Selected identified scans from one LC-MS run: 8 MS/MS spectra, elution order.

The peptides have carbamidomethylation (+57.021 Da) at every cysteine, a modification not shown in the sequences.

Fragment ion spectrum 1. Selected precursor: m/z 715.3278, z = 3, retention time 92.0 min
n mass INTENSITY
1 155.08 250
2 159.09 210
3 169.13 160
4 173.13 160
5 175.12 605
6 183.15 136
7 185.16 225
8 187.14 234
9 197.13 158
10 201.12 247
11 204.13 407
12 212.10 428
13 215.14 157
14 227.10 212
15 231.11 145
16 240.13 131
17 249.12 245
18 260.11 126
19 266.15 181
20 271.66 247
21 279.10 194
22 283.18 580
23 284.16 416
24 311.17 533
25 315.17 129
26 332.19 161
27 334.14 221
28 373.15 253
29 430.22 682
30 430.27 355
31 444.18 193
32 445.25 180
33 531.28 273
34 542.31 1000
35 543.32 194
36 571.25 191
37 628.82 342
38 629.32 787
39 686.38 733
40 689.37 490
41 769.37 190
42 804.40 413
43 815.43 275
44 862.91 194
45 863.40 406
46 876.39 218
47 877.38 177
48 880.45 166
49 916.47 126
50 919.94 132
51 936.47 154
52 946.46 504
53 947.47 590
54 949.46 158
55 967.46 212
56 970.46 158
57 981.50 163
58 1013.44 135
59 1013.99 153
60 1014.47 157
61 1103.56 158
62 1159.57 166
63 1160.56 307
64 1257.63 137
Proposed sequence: EFNAQKWDSAYDFPAAQR
Confidence: probable
PTMs: none
Precursor neutral mass: 2142.962 Da
Order taken from the database: E1-A10, A15-Q17
Peaks accounted for:
159.09  W immonium
175.12  y1
240.13  internal PAA
249.12  a2
271.66  y5++
373.15  b3-H2O
444.18  b4-H2O
445.25  y4
542.31  y5
689.37  y6
804.40  y7
877.38  b15-NH3++
949.46  y8-H2O
967.46  y8

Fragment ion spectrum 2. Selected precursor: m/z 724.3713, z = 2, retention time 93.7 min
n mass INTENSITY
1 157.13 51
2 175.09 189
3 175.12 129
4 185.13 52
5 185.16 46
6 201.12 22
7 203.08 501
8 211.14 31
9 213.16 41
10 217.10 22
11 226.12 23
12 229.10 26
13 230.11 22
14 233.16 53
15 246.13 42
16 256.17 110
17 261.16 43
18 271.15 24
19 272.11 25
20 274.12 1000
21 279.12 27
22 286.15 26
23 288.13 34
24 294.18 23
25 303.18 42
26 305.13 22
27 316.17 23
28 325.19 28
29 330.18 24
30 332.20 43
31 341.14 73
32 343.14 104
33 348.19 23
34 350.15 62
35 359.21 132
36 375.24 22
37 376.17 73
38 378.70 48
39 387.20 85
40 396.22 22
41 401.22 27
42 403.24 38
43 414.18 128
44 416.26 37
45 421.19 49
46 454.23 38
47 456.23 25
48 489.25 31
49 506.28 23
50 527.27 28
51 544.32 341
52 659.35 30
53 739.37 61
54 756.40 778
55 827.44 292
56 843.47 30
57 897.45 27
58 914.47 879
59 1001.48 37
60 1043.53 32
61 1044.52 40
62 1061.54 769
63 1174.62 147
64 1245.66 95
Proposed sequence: MAALFSAPDQLQR
Confidence: secure
PTMs: none
Precursor neutral mass: 1446.728 Da
Order taken from the database: M1-A2
Peaks accounted for:
157.13  internal AL-CO
175.09  a2
175.12  y1
185.13  internal AL
203.08  b2
233.16  internal LF-CO
246.13  a3
256.17  internal AAL
261.16  internal LF
274.12  b3
286.15  y2-NH3
303.18  y2
330.18  internal LFS-H2O
332.20  internal ALF
341.14  internal PDQ
348.19  internal LFS
359.21  a4
378.70  y6++
387.20  b4
403.24  internal AALF
416.26  y3
454.23  internal PDQL
544.32  y4
659.35  y5
739.37  y6-NH3
756.40  y6
827.44  y7
897.45  y8-NH3
914.47  y8
1043.53  y9-H2O
1044.52  y9-H2O M+1
1061.54  y9
1174.62  y10
1245.66  y11

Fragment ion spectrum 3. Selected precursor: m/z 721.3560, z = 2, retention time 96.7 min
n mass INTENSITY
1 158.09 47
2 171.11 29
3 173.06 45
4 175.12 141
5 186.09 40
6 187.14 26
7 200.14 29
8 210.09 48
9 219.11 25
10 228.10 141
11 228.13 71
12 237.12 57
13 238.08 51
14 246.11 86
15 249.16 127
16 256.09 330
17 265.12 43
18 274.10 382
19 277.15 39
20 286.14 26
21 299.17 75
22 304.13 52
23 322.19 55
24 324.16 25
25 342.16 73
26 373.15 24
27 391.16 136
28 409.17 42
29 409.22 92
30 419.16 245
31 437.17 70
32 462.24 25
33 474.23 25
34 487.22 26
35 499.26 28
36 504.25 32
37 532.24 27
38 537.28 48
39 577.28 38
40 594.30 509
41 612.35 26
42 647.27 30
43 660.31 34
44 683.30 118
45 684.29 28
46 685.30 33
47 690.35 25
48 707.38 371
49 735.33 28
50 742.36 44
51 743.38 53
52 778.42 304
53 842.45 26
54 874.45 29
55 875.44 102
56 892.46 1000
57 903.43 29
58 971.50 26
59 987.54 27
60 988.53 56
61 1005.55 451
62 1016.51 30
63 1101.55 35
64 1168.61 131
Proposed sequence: DGTYINALGQSFR
Confidence: secure
PTMs: none
Precursor neutral mass: 1440.697 Da
Order taken from the database: D1-G2
Peaks accounted for:
158.09  y1-NH3
171.11  internal LG
173.06  b2
175.12  y1
186.09  internal NA
200.14  internal IN-CO
228.13  internal IN
237.12  internal TY-CO
246.11  a3
249.16  internal YI-CO
256.09  b3-H2O
265.12  internal TY
274.10  b3
277.15  internal YI
299.17  internal INA
322.19  y2
409.17  a4
409.22  y3
419.16  b4-H2O
437.17  b4
462.24  internal YINA
532.24  b5-H2O
537.28  y4
577.28  y5-NH3
594.30  y5
647.27  b6-NH3
707.38  y6
735.33  b7
778.42  y7
874.45  y8-H2O
875.44  y8-NH3
892.46  y8
987.54  y9-H2O
988.53  y9-NH3
1005.55  y9
1168.61  y10

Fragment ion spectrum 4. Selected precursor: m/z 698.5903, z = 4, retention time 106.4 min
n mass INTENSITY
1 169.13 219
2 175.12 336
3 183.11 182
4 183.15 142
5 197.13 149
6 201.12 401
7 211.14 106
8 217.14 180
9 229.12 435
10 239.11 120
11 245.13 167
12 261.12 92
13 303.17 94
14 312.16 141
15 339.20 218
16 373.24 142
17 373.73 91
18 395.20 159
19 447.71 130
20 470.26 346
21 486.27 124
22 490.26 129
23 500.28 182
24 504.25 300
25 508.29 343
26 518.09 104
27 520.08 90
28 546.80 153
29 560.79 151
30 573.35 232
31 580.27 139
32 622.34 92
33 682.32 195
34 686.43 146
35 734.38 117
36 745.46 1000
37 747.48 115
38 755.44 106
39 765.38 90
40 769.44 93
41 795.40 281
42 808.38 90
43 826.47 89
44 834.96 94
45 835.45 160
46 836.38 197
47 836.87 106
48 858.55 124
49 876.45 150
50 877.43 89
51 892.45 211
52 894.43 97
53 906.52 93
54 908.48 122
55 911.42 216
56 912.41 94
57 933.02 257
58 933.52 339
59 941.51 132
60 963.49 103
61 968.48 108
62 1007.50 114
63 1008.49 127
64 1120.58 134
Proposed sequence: THGVLPVDGPFGDFSDDEGYIAQAKR
Confidence: probable
PTMs: none
Precursor neutral mass: 2790.332 Da
Order taken from the database: T1-H2, G3-V4, V7-G9, P10-F11, G12-E18, G19-Y20, A22-K25
Peaks accounted for:
175.12  y1
239.11  b2
303.17  b6++
395.20  b4
508.29  b5
560.79  b11++
573.35  y5
686.43  y6
836.38  y15++
876.45  b9
906.52  y8
1120.58  b11

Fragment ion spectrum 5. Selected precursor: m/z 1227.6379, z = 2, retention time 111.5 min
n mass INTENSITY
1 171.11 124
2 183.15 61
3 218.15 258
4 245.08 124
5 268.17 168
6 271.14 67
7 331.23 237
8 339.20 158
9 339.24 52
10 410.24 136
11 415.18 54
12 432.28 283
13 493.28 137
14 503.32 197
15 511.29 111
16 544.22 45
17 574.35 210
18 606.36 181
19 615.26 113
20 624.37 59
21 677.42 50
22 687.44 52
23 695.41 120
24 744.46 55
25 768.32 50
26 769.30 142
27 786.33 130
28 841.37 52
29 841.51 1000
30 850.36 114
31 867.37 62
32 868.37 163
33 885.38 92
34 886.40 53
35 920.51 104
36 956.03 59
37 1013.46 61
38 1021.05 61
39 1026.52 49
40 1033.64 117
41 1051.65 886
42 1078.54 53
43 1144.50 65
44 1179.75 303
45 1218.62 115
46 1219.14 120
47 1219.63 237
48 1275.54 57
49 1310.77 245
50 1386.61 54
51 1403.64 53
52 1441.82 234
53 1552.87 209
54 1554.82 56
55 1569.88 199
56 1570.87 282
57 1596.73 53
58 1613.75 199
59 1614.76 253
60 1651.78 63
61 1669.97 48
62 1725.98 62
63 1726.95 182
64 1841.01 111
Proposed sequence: GLEDEANGVQMMKPIPGLAATLAK
Confidence: secure
PTMs: none
Precursor neutral mass: 2453.261 Da
Order taken from the database: G1-L2, E3-D4, P14-I15, A23-K24
Peaks accounted for:
171.11  b2
218.15  y2
245.08  internal ED
268.17  internal IPG
271.14  internal NGV
331.23  y3
339.20  internal PGLA
339.24  internal KPI
410.24  internal PGLAA
415.18  b4
432.28  y4
503.32  y5
544.22  b5
574.35  y6
615.26  b6
687.44  y7
744.46  y8
768.32  b8-H2O
769.30  b8-NH3
786.33  b8
841.51  y9
867.37  b9-H2O
868.37  b9-NH3
885.38  b9
920.51  y18++
956.03  y19++
1013.46  b10
1033.64  y11-H2O
1051.65  y11
1144.50  b11
1179.75  y12
1218.62  prec-H2O++
1219.14  prec-NH3++
1275.54  b12
1310.77  y13
1386.61  b13-NH3
1403.64  b13
1441.82  y14
1552.87  y15-NH3
1569.88  y15
1570.87  y15 M+1
1596.73  b15-NH3
1613.75  b15
1614.76  b15 M+1
1725.98  y17

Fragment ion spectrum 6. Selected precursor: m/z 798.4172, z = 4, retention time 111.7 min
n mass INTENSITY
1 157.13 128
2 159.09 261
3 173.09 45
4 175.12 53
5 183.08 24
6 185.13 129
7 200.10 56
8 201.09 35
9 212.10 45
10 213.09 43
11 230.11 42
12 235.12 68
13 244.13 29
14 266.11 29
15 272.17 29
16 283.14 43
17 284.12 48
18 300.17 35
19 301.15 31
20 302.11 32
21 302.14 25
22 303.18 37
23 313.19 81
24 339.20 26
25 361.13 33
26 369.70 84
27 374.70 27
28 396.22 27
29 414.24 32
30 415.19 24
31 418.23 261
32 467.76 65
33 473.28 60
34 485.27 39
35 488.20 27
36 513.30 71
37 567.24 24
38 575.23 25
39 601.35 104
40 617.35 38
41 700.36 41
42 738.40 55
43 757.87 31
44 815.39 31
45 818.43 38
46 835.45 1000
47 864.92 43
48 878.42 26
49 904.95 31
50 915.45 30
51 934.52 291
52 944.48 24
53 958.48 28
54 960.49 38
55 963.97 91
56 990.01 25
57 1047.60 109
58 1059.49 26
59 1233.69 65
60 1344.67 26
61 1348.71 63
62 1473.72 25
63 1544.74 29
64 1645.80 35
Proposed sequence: LAQTAETALDKAGLSSADVDWIVPHQANIR
Confidence: probable
PTMs: none
Precursor neutral mass: 3189.640 Da
Order taken from the database: L1-A2, E6-V19, A27-I29
Peaks accounted for:
157.13  a2
159.09  W immonium
173.09  internal TA
175.12  y1
183.08  internal AE-H2O
185.13  b2
200.10  internal AQ
201.09  internal AE
212.10  internal QT-H2O
230.11  internal QT
235.12  internal PH
244.13  internal DK
272.17  internal WI-CO
283.14  internal AQT-H2O
300.17  internal WI
301.15  internal AQT
302.11  internal DW
313.19  b3
361.13  internal SSAD
369.70  y6++
396.22  b4-H2O
414.24  b4
418.23  y7++
467.76  y8++
473.28  y4
485.27  b5
601.35  y5
617.35  y10++
738.40  y6
818.43  y7-NH3
835.45  y7
934.52  y8
1047.60  y9
1233.69  y10
1348.71  y11

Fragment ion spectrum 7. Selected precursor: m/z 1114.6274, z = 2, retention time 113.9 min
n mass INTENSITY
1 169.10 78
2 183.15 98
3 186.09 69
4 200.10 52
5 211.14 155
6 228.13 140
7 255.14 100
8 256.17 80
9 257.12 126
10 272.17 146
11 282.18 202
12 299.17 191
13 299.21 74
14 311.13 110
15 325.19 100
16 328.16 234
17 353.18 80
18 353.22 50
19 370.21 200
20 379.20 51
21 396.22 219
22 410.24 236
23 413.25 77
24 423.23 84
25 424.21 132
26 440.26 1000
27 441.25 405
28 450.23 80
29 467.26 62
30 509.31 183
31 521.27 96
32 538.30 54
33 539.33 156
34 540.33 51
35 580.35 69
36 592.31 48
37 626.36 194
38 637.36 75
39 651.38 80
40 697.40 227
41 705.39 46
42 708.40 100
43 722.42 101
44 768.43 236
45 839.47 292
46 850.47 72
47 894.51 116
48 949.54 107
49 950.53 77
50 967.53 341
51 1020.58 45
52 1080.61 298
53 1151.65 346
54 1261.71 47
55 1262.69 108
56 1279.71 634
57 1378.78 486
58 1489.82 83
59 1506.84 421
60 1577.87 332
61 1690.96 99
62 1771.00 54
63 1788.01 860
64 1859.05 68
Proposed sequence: AALNAPLAQVQALQAAASVPAPR
Confidence: secure
PTMs: none
Precursor neutral mass: 2227.240 Da
Order taken from the database: A1-L3, P20-A21, P22-R23
Peaks accounted for:
169.10  internal AP
183.15  internal PL-CO
186.09  internal NA
200.10  internal AQ
211.14  internal PL
228.13  internal LN
255.14  y2-NH3
256.17  b3
272.17  y2
282.18  internal APL
299.17  internal ALN
353.18  b4-NH3
353.22  internal APLA
370.21  b4
396.22  internal LNAP
410.24  internal PLAQ
413.25  a5
423.23  b5-H2O
424.21  b5-NH3
440.26  y4
441.25  b5
509.31  internal PLAQV
521.27  b6-NH3
538.30  b6
539.33  y5
626.36  y6
637.36  internal PLAQVQ
651.38  b7
697.40  y7
705.39  b8-NH3
722.42  b8
768.43  y8
839.47  y9
850.47  b9
894.51  y18++
949.54  b10
967.53  y10
1080.61  y11
1151.65  y12
1262.69  y13-NH3
1279.71  y13
1378.78  y14
1489.82  y15-NH3
1506.84  y15
1577.87  y16
1690.96  y17
1788.01  y18
1859.05  y19

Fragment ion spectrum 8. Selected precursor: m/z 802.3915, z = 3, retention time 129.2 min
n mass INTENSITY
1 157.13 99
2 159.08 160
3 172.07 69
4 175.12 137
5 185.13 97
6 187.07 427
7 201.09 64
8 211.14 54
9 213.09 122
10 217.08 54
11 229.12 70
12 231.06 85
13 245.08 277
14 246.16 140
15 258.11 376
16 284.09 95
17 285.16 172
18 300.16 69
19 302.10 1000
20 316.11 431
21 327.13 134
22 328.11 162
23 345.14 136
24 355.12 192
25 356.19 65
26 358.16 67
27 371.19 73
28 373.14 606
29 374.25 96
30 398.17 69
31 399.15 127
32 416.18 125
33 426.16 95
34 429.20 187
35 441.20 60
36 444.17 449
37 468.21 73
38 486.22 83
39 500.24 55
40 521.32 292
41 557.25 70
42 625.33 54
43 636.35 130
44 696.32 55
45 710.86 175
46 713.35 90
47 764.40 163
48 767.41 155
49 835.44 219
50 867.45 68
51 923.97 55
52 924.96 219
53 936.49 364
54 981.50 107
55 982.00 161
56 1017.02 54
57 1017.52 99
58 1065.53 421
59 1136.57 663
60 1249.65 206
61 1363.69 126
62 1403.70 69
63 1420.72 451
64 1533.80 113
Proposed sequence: ADDAAIDEALGNLAETAQDFKAR
Confidence: secure
PTMs: none
Precursor neutral mass: 2404.153 Da
Order taken from the database: A1-D2, E8-A9
Peaks accounted for:
157.13  internal AI-CO
159.08  a2
172.07  internal GN
175.12  y1
185.13  internal AI
187.07  b2
201.09  internal EA
217.08  internal DE-CO
229.12  internal ID
231.06  internal DD
245.08  internal DE
246.16  y2
258.11  internal DAA
284.09  b3-H2O
285.16  internal LGN
300.16  internal AID
302.10  b3
316.11  internal DEA
345.14  a4
355.12  b4-H2O
356.19  internal ALGN
358.16  internal IDE
371.19  internal DAAI
373.14  b4
374.25  y3
416.18  a5
426.16  b5-H2O
429.20  internal AIDE
444.17  b5
521.32  y4
557.25  b6
625.33  y11++
636.35  y5
710.86  y13++
764.40  y6
767.41  y14++
835.44  y7
867.45  y16++
924.96  y17++
936.49  y8
981.50  y18++
982.00  y18++ M+1
1017.02  y19++
1017.52  y19++ M+1
1065.53  y9
1136.57  y10
1249.65  y11
1363.69  y12
1403.70  y13-NH3
1420.72  y13
1533.80  y14

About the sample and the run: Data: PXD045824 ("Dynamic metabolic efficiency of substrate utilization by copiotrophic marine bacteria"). Organisms in this study: Alteromonas macleodii and Ruegeria pomeroyi DSS-3. Two copiotrophic marine bacteria, Ruegeria pomeroyi DSS-3 and Alteromonas macleodii MIT1002, were grown in batch culture on glucose, acetate, or both at equal carbon equivalents. Growth, uptake, respiration and gene and protein expression were followed through the growth cycle to understand determinants of bacterial growth and carbon use efficiency. Proteomes of biological triplicates were measured by label-free LC-MS/MS. Sample conditions: strain: DSS-3; material: cells; medium: acetate. Digestion: trypsin. Instrument of acquisition: Orbitrap Fusion.